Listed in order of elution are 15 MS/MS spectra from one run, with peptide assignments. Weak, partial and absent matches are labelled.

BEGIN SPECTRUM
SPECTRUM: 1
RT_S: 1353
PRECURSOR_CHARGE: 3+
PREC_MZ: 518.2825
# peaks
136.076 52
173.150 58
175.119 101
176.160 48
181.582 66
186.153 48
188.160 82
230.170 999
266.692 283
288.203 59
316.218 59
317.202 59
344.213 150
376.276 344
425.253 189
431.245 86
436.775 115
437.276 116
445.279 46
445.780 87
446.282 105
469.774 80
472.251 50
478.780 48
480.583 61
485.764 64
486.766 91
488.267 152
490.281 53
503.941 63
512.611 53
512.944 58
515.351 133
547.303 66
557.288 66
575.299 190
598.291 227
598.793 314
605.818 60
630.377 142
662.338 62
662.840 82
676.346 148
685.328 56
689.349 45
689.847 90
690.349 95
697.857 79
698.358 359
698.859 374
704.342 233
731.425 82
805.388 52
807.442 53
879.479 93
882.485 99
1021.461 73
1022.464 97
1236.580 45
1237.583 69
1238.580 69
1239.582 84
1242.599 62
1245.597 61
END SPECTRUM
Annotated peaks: {"376.276": "y1 +K[+229.1629]", "266.692": "y2^2+ +R", "425.253": "y5^2+ +TTD", "344.213": "b1 +[+229.1629]-N", "431.245": "b2 +S", "488.267": "b3 +G", "575.299": "b4 +S", "704.342": "b5 +E", "805.388": "b6 +T", "1021.461": "b8 +TD", "515.351": "y2-NH3", "630.377": "y3-NH3", "731.425": "y4-NH3", "557.288": "b4-H2O", "316.218": "a1", "547.303": "a4", "676.346": "a5", "512.611": "p-NH3^3+", "230.170": "intact tag", "512.944": "p-NH3^3+ iso1"}
Peptide call: [+229.1629]-NSGSETTDRK[+229.1629]
Confidence: firm, 99%
Explained intensity: 46% | Bonds covered: 8 of 9

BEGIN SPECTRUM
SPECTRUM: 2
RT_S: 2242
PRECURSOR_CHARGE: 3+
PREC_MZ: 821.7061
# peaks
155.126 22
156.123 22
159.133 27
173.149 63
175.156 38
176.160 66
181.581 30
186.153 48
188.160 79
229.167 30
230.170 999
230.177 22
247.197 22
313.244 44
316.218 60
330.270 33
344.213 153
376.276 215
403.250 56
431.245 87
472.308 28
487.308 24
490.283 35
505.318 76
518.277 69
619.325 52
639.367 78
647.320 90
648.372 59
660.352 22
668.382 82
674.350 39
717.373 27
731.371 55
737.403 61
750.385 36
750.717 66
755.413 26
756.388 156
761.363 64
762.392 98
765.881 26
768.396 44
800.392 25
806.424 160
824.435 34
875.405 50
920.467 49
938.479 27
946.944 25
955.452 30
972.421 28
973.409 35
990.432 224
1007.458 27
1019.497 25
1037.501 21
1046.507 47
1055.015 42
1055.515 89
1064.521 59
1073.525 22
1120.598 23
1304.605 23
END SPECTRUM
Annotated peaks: {"376.276": "y1 +K[+229.1629]", "505.318": "y2 +E", "668.382": "y3 +Y", "344.213": "b1 +[+229.1629]-N", "431.245": "b2 +S", "518.277": "b3 +S", "647.320": "b4 +E", "761.363": "b5 +N", "875.405": "b6 +N", "990.432": "b7 +D", "674.350": "b8^2+ +K[+229.1629]", "731.371": "b9^2+ +N", "487.308": "y2-H2O", "737.403": "y4-H3PO4", "972.421": "b7-H2O", "765.881": "b10-H3PO4^2+", "316.218": "a1", "403.250": "a2", "490.283": "a3", "619.325": "a4", "230.170": "intact tag"}
Peptide call: [+229.1629]-NSSENNDK[+229.1629]NS[+79.9663]S[+79.9663]YEK[+229.1629]
Confidence: firm, 99%
Explained intensity: 57% | Bonds covered: 12 of 13

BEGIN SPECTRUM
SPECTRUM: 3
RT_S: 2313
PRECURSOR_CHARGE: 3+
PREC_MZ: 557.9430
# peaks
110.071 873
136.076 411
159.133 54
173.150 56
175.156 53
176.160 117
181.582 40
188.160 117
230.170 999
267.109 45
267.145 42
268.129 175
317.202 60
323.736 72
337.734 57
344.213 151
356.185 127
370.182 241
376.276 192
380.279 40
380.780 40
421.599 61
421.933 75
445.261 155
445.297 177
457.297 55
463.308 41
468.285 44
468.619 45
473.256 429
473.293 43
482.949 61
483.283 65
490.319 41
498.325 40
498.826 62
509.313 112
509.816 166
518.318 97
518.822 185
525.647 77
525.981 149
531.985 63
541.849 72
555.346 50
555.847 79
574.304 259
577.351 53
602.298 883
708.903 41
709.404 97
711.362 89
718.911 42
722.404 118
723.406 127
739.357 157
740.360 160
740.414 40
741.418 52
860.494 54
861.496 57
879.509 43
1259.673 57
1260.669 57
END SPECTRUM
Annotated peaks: {"376.276": "y1 +K[+229.1629]", "463.308": "y2 +S", "577.351": "y3 +N", "344.213": "b1 +[+229.1629]-N", "473.256": "b2 +E", "602.298": "b3 +E", "739.357": "b4 +H", "370.182": "b4^2+", "445.297": "y2-H2O", "445.261": "a2", "574.304": "a3", "711.362": "a4", "267.109": "EH internal", "110.071": "immonium H", "136.076": "immonium Y", "230.170": "intact tag"}
Peptide call: [+229.1629]-NEEHLY[+79.9663]NSK[+229.1629]
Confidence: fair, 75%
Not ruled out: [+229.1629]-NEEHLYNS[+79.9663]K[+229.1629] [speculative, 20%]
Positional isomers that this scan does not fully resolve.

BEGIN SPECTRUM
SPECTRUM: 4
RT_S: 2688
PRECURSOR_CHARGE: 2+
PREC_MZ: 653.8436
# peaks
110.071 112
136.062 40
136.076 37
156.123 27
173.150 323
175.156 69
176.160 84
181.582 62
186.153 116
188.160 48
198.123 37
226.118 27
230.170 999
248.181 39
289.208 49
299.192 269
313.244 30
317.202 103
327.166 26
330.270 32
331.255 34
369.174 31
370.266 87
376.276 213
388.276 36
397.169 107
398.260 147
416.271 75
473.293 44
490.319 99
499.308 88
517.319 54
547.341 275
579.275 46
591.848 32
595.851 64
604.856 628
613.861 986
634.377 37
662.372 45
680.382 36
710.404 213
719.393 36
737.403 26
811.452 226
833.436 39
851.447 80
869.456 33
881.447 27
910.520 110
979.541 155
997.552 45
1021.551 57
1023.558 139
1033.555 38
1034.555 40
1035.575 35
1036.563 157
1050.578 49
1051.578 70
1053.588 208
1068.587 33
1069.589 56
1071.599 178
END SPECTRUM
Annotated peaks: {"376.276": "y1 +K[+229.1629]", "490.319": "y2 +N", "547.341": "y3 +G", "710.404": "y4 +Y", "811.452": "y5 +T", "910.520": "y6 +V", "397.169": "b1 +[+229.1629]-S[+79.9663]", "473.293": "y2-NH3", "398.260": "b2-H3PO4", "499.308": "b3-H3PO4", "579.275": "b3-H2O", "662.372": "b4-H3PO4", "719.393": "b5-H3PO4", "833.436": "b6-H3PO4", "369.174": "a1", "604.856": "p-H3PO4^2+", "136.076": "immonium Y", "230.170": "intact tag"}
Peptide call: [+229.1629]-S[+79.9663]VTYGNK[+229.1629]
Confidence: firm, 99%
Explained intensity: 44% | Bonds covered: 6 of 6

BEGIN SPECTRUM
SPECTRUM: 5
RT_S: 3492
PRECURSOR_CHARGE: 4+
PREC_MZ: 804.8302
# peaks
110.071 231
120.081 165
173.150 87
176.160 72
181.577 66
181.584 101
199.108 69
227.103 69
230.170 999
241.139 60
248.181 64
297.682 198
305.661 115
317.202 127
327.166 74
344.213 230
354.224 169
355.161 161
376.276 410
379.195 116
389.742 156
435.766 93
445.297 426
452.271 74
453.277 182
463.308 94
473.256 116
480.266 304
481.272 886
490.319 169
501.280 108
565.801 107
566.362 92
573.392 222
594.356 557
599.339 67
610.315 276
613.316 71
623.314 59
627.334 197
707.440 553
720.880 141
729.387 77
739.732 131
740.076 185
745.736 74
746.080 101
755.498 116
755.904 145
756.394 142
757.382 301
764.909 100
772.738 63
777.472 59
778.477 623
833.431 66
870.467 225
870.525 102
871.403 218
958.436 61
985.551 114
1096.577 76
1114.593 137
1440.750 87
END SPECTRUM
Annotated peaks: {"376.276": "y1 +K[+229.1629]", "297.682": "y3^2+ +SM", "501.280": "y6^2+ +HRN", "565.801": "y7^2+ +E", "623.314": "y8^2+ +D", "317.202": "b1 +[+229.1629]-S", "480.266": "b2 +Y", "627.334": "b3 +F", "871.403": "b5 +ED", "958.436": "b6 +S", "452.271": "a2", "599.339": "a3", "110.071": "immonium H", "120.081": "immonium F", "230.170": "intact tag"}
Peptide call: [+229.1629]-SYFEDSES[+79.9663]DDNDEEDEHRNSMK[+229.1629]
Confidence: good, 85%
Not ruled out: [+229.1629]-SYFEDS[+79.9663]ESDDNDEEDEHRNSMK[+229.1629] [speculative, 5%]
Positional isomers that this scan does not fully resolve.
Explained intensity: 28% | Bonds covered: 10 of 21

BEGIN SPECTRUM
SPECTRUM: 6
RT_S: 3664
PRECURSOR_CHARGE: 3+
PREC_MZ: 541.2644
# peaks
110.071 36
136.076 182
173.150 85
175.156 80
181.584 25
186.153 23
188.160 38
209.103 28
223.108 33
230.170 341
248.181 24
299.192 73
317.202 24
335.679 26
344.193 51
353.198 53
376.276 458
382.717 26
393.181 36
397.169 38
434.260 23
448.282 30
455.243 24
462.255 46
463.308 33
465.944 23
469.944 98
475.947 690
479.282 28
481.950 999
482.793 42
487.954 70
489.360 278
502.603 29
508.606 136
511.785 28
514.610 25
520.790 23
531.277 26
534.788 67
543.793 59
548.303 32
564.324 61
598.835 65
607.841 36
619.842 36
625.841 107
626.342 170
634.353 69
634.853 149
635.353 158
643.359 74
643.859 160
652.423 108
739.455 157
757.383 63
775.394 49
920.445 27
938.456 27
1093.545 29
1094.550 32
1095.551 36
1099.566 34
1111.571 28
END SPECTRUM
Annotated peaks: {"376.276": "y1 +K[+229.1629]", "489.360": "y2 +I", "652.423": "y3 +Y", "739.455": "y4 +S", "448.282": "y5^2+ +R", "299.192": "y5^3+", "397.169": "b1 +[+229.1629]-S[+79.9663]", "482.793": "y6-H3PO4^2+", "564.324": "y7-H3PO4^2+", "462.255": "b2-H3PO4", "393.181": "b4-H3PO4^2+", "508.606": "p-H3PO4^3+", "136.076": "immonium Y", "230.170": "intact tag"}
Peptide call: [+229.1629]-S[+79.9663]YS[+79.9663]RSYIK[+229.1629]
Confidence: good, 95%
Explained intensity: 32% | Bonds covered: 6 of 7

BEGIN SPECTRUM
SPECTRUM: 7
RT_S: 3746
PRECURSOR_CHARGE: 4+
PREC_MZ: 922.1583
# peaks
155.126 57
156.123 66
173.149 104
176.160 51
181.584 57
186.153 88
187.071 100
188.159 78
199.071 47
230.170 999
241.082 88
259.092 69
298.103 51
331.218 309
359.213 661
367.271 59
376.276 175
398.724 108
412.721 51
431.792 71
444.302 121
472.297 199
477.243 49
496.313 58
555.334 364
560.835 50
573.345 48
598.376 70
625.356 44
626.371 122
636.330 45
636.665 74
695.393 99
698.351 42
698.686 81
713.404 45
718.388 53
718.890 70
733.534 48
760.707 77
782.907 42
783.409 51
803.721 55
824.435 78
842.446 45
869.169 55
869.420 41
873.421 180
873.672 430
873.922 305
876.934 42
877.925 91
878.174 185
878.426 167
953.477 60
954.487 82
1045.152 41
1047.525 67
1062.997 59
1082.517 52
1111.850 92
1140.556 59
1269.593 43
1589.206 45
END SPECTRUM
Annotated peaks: {"376.276": "y1 +K[+229.1629]", "733.534": "y2 +K[+229.1629]", "367.271": "y2^2+", "431.792": "y3^2+ +E", "496.313": "y4^2+ +E", "560.835": "y5^2+ +E", "625.356": "y6^2+ +E", "718.388": "y8^2+ +GE", "782.907": "y9^2+ +E", "636.330": "y12^3+ +GER", "698.351": "y14^3+ +GE", "359.213": "b1 +[+229.1629]-E", "472.297": "b2 +I", "555.334": "b3-H3PO4", "626.371": "b4-H3PO4", "331.218": "a1", "444.302": "a2", "230.170": "intact tag", "636.665": "y12^3+ iso1", "698.686": "y14^3+ iso1", "718.890": "y8^2+ iso1", "783.409": "y9^2+ iso1"}
Peptide call: [+229.1629]-EIT[+79.9663]AS[+79.9663]EEEEGEGEGEREGEEEEEK[+229.1629]K[+229.1629]
Confidence: firm, 99%
Explained intensity: 50% | Bonds covered: 12 of 24

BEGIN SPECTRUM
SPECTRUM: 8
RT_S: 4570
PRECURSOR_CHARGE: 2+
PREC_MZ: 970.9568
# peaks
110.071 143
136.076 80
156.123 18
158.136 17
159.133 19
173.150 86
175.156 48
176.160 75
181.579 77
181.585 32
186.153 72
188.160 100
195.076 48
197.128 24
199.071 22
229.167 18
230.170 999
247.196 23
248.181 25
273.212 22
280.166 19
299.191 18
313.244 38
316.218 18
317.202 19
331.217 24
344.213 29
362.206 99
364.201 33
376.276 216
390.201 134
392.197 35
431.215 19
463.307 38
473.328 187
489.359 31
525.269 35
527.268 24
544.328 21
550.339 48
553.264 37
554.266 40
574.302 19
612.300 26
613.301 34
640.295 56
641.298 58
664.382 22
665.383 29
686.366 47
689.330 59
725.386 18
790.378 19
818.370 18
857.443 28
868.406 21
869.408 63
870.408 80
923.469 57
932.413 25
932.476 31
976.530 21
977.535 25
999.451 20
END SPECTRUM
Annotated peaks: {"376.276": "y1 +K[+229.1629]", "463.307": "y2 +S", "550.339": "y3 +S", "664.382": "y4 +N", "390.201": "b1 +[+229.1629]-C[+57.0215]", "553.264": "b2 +Y", "640.295": "b3 +S", "868.406": "b5 +ID", "362.206": "a1", "525.269": "a2", "612.300": "a3", "136.076": "immonium Y", "230.170": "intact tag"}
Peptide call: [+229.1629]-C[+57.0215]YSIDES[+79.9663]LNSSK[+229.1629]
Confidence: firm, 99%
Explained intensity: 47% | Bonds covered: 8 of 11

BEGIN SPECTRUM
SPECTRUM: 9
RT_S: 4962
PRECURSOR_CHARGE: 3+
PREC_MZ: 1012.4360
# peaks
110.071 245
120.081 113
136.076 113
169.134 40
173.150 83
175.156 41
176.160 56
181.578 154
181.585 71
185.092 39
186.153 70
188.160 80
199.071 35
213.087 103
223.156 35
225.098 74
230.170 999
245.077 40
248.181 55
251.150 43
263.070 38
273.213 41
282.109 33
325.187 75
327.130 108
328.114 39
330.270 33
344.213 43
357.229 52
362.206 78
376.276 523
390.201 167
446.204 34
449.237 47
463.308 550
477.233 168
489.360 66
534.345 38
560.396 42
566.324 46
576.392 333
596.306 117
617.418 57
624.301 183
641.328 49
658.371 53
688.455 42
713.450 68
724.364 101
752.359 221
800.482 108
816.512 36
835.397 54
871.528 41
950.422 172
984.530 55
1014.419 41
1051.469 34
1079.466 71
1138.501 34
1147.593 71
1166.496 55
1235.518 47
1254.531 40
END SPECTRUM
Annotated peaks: {"376.276": "y1 +K[+229.1629]", "463.308": "y2 +S", "576.392": "y3 +L", "713.450": "y4 +H", "357.229": "y4^2+", "800.482": "y5 +S", "390.201": "b1 +[+229.1629]-C[+57.0215]", "477.233": "b2 +S", "624.301": "b3 +F", "752.359": "b4 +Q", "1014.419": "b6 +M[+15.9949]D", "984.530": "y7-H3PO4", "1147.593": "y8-H3PO4", "835.397": "b5-CH4SO", "950.422": "b6-CH4SO", "1079.466": "b7-CH4SO", "1166.496": "b8-CH4SO", "362.206": "a1", "449.237": "a2", "596.306": "a3", "724.364": "a4", "185.092": "SP internal", "213.087": "PD internal", "223.156": "HL-CO internal", "225.098": "SH internal", "245.077": "DE internal", "251.150": "HL internal", "263.070": "M[+15.9949]D internal", "327.130": "PDN internal", "110.071": "immonium H", "120.081": "immonium F", "136.076": "immonium Y", "230.170": "intact tag"}
Peptide call: [+229.1629]-C[+57.0215]SFQM[+15.9949]DESSPDNFYS[+79.9663]DSHLSK[+229.1629]
Confidence: good, 90%
Explained intensity: 76% | Bonds covered: 10 of 20

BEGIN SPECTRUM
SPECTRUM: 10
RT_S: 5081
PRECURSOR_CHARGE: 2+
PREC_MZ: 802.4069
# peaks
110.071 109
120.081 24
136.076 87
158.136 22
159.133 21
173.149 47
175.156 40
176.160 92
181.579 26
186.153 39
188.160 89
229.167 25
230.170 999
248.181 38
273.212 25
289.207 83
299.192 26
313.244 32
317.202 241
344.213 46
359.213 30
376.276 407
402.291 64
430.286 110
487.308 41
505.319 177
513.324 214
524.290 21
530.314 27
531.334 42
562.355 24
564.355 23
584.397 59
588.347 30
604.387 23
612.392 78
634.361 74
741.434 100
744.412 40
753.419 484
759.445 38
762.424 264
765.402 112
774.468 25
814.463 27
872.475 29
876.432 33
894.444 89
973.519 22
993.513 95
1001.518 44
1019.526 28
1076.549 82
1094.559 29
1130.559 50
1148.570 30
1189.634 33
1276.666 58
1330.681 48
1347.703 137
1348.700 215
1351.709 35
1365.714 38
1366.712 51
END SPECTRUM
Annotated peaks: {"376.276": "y1 +K[+229.1629]", "505.319": "y2 +E", "634.361": "y3 +E", "765.402": "y4 +M", "894.444": "y5 +E", "993.513": "y6 +V", "317.202": "b1 +[+229.1629]-S", "430.286": "b2 +I", "487.308": "y2-H2O", "876.432": "y5-H2O", "1076.549": "y7-H3PO4", "1189.634": "y8-H3PO4", "513.324": "b3-H3PO4", "612.392": "b4-H3PO4", "741.434": "b5-H3PO4", "872.475": "b6-H3PO4", "1001.518": "b7-H3PO4", "1130.559": "b8-H3PO4", "289.207": "a1", "402.291": "a2", "753.419": "p-H3PO4^2+", "230.170": "intact tag"}
Peptide call: [+229.1629]-SIT[+79.9663]VEMEEK[+229.1629]
Confidence: firm, 99%
Explained intensity: 63% | Bonds covered: 8 of 8

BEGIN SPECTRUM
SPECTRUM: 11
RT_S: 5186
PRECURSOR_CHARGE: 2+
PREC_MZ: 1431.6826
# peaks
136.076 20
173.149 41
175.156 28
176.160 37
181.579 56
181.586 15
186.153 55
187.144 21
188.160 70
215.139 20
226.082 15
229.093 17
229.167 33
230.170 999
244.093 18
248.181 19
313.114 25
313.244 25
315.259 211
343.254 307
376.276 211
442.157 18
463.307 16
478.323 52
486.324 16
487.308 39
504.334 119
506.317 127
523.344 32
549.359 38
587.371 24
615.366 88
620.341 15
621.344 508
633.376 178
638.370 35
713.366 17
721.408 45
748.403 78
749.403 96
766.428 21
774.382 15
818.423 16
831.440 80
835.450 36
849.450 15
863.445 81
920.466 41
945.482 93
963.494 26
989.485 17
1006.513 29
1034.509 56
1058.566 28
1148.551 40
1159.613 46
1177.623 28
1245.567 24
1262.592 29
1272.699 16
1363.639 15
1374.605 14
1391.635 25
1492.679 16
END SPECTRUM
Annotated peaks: {"376.276": "y1 +K[+229.1629]", "504.334": "y2 +Q", "633.376": "y3 +E", "748.403": "y4 +D", "849.450": "y5 +T", "963.494": "y6 +N", "343.254": "b1 +[+229.1629]-L", "506.317": "b2 +Y", "621.344": "b3 +D", "749.403": "b4 +Q", "863.445": "b5 +N", "920.466": "b6 +G", "1034.509": "b7 +N", "1148.551": "b8 +N", "1262.592": "b9 +N", "1391.635": "b10 +E", "1492.679": "b11 +T", "486.324": "y2-H2O", "487.308": "y2-NH3", "615.366": "y3-H2O", "831.440": "y5-H2O", "945.482": "y6-H2O", "1058.566": "y7-H2O", "1159.613": "y8-H3PO4", "1272.699": "y9-H3PO4", "1245.567": "b9-NH3", "1374.605": "b10-NH3", "315.259": "a1", "478.323": "a2", "721.408": "a4", "835.450": "a5", "1006.513": "a7", "1363.639": "a10", "187.144": "TI-CO internal", "215.139": "TI internal", "229.093": "NN internal", "244.093": "DQ internal", "136.076": "immonium Y", "230.170": "intact tag"}
Peptide call: [+229.1629]-LYDQNGNNNETIT[+79.9663]INTDEQK[+229.1629]
Confidence: fair, 65%
Not ruled out: [+229.1629]-LYDQNGNNNETITINT[+79.9663]DEQK[+229.1629] [speculative, 30%]; [+229.1629]-LYDQNGNNNET[+79.9663]ITINTDEQK[+229.1629] [speculative, 5%]
Positional isomers that this scan does not fully resolve.

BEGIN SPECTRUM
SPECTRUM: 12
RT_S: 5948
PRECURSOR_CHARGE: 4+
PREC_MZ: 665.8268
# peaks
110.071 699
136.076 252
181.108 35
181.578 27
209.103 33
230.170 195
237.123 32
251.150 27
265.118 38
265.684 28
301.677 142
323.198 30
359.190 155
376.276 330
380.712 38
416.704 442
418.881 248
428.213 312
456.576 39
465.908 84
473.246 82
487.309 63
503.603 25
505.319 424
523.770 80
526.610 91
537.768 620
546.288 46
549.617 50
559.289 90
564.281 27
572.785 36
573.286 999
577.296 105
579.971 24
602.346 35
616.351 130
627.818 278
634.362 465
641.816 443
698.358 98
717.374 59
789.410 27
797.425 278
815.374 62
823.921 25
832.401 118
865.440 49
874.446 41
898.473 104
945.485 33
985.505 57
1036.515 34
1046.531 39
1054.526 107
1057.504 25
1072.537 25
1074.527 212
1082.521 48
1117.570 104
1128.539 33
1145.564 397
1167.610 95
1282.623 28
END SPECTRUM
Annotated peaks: {"376.276": "y1 +K[+229.1629]", "505.319": "y2 +E", "634.362": "y3 +E", "797.425": "y4 +Y", "898.473": "y5 +T", "985.505": "y6 +S", "602.346": "b3 +[+229.1629]-RTD", "301.677": "b3^2+", "717.374": "b4 +D", "359.190": "b4^2+", "832.401": "b5 +D", "416.704": "b5^2+", "945.485": "b6 +I", "473.246": "b6^2+", "1074.527": "b7 +E", "537.768": "b7^2+", "1145.564": "b8 +A", "573.286": "b8^2+", "1282.623": "b9 +H", "641.816": "b9^2+", "428.213": "b9^3+", "698.358": "b10^2+ +L", "465.908": "b10^3+", "503.603": "b11^3+ +L", "487.309": "y2-H2O", "616.351": "y3-H2O", "1054.526": "y7-H3PO4", "1167.610": "y8-H3PO4", "815.374": "b5-NH3", "1057.504": "b7-NH3", "1128.539": "b8-NH3", "564.281": "b8-H2O^2+", "789.410": "b12-H3PO4^2+", "1046.531": "a7", "1117.570": "a8", "181.108": "AH-CO internal", "209.103": "AH internal", "237.123": "TY-CO internal", "251.150": "HL internal", "265.118": "TY internal", "110.071": "immonium H", "136.076": "immonium Y", "230.170": "intact tag"}
Peptide call: [+229.1629]-RTDDDIEAHLLS[+79.9663]STYEEK[+229.1629]
Confidence: firm, 98%
Explained intensity: 85% | Bonds covered: 15 of 17

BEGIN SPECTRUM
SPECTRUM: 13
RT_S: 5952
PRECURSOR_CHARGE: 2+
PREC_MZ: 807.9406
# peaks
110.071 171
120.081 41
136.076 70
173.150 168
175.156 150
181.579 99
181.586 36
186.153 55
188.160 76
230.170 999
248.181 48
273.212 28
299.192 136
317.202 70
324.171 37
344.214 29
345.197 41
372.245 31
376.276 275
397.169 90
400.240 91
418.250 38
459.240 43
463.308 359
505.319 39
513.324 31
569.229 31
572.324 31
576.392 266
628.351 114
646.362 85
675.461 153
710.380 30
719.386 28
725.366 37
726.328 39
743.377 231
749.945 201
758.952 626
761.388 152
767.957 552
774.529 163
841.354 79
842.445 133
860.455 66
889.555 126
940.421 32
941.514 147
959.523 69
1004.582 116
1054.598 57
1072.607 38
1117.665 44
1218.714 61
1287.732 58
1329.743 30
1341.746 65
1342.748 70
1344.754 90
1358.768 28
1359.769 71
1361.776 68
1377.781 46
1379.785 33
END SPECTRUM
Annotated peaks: {"376.276": "y1 +K[+229.1629]", "463.308": "y2 +S", "576.392": "y3 +I", "675.461": "y4 +V", "774.529": "y5 +V", "889.555": "y6 +D", "1004.582": "y7 +D", "1117.665": "y8 +I", "1218.714": "y9 +T", "397.169": "b1 +[+229.1629]-S[+79.9663]", "726.328": "b4 +TID", "841.354": "b5 +D", "940.421": "b6 +V", "400.240": "b2-H3PO4", "513.324": "b3-H3PO4", "628.351": "b4-H3PO4", "743.377": "b5-H3PO4", "842.445": "b6-H3PO4", "941.514": "b7-H3PO4", "1054.598": "b8-H3PO4", "758.952": "p-H3PO4^2+", "230.170": "intact tag"}
Peptide call: [+229.1629]-S[+79.9663]TIDDVVISK[+229.1629]
Confidence: firm, 98%
Explained intensity: 56% | Bonds covered: 9 of 9

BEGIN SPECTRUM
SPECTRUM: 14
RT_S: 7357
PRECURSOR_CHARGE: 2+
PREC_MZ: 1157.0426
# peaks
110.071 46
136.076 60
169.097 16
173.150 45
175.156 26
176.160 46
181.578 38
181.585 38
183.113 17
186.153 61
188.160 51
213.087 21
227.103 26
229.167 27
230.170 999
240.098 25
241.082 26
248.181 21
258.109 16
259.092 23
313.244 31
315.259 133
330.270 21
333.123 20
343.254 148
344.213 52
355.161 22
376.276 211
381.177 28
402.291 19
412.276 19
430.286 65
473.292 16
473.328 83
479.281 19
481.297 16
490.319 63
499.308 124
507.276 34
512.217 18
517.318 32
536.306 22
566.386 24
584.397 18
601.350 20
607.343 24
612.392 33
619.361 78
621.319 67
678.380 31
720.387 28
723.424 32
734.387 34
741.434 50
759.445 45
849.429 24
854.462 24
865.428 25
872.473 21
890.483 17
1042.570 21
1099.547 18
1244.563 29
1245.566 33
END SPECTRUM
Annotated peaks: {"376.276": "y1 +K[+229.1629]", "490.319": "y2 +N", "619.361": "y3 +E", "734.387": "y4 +D", "865.428": "y5 +M", "343.254": "b1 +[+229.1629]-I", "430.286": "b2 +S", "517.318": "b3 +S", "759.445": "b5 +IE", "890.483": "b6 +M", "473.292": "y2-NH3", "601.350": "y3-H2O", "412.276": "b2-H2O", "499.308": "b3-H2O", "612.392": "b4-H2O", "741.434": "b5-H2O", "872.473": "b6-H2O", "315.259": "a1", "402.291": "a2", "136.076": "immonium Y", "230.170": "intact tag"}
Peptide call: [+229.1629]-ISSIEMVS[+79.9663]YEMDENK[+229.1629]
Confidence: tentative, 55%
Not ruled out: [+229.1629]-ISSIEMVSY[+79.9663]EMDENK[+229.1629] [speculative, 35%]; [+229.1629]-ISS[+79.9663]IEMVSYEMDENK[+229.1629] [speculative, 10%]
Positional isomers that this scan does not fully resolve.

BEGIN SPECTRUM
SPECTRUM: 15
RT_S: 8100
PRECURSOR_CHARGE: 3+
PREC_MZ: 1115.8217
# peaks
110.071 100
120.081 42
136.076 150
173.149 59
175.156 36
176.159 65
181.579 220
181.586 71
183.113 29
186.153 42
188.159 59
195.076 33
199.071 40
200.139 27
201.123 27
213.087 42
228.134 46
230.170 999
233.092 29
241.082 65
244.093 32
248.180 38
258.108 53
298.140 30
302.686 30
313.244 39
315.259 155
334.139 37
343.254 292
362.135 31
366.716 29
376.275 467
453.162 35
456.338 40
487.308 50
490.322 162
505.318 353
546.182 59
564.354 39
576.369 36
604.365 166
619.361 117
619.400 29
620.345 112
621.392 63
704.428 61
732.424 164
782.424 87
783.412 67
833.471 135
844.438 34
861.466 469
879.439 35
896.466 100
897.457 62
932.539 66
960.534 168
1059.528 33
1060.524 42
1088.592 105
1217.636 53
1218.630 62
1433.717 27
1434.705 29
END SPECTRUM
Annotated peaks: {"376.275": "y1 +K[+229.1629]", "505.318": "y2 +E", "619.361": "y3 +N", "782.424": "y4 +Y", "896.466": "y5 +N", "1059.528": "y6 +Y", "343.254": "b1 +[+229.1629]-I", "490.322": "b2 +F", "604.365": "b3 +N", "732.424": "b4 +Q", "861.466": "b5 +E", "960.534": "b6 +V", "1088.592": "b7 +Q", "1217.636": "b8 +E", "487.308": "y2-H2O", "879.439": "y5-NH3", "844.438": "b5-NH3", "315.259": "a1", "576.369": "a3", "704.428": "a4", "833.471": "a5", "932.539": "a6", "200.139": "VQ-CO internal", "228.134": "VQ internal", "244.093": "NE internal", "258.108": "QE internal", "120.081": "immonium F", "136.076": "immonium Y", "230.170": "intact tag", "1060.524": "y6 iso1", "1218.630": "b8 iso1"}
Peptide call: [+229.1629]-IFNQEVQETNIS[+79.9663]DYS[+79.9663]EYNYNEK[+229.1629]
Confidence: speculative, 25%
Not ruled out: [+229.1629]-IFNQEVQETNISDY[+79.9663]S[+79.9663]EYNYNEK[+229.1629] [speculative, 15%]; [+229.1629]-IFNQEVQET[+79.9663]NISDYS[+79.9663]EYNYNEK[+229.1629] [speculative, 15%]; [+229.1629]-IFNQEVQET[+79.9663]NIS[+79.9663]DYSEYNYNEK[+229.1629] [speculative, 15%]
Positional isomers that this scan does not fully resolve.

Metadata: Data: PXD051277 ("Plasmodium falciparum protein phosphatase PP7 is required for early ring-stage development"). Species sampled: Plasmodium falciparum 3D7. The study examines the role of the calcium-dependent phosphatase PP7 in asexual blood-stage Plasmodium falciparum using a rapamycin-inducible DiCre gene disruption line. Schizonts from vehicle (DMSO) and rapamycin-treated PP7-HA:loxP parasites (five replicates each) were pooled into one TMT10plex set for phosphoproteomics, so each run mixes both conditions. Conditions of this sample: strain: 3D7 DiCre PP7-HA:loxP; material: schizonts (saponin-lysed parasite pellet); medium: RPMI 1640 with Albumax II in human erythrocytes; extract: SMOAC phosphopeptide enrichment, basic reversed-phase fractionation; tmt channels: vehicle (DMSO) vs rapamycin-induced PP7 disruption, 5 each; fraction: fraction 4. The protease used was trypsin. Mass spectrometer: Orbitrap Eclipse. Fragmentation method: HCD.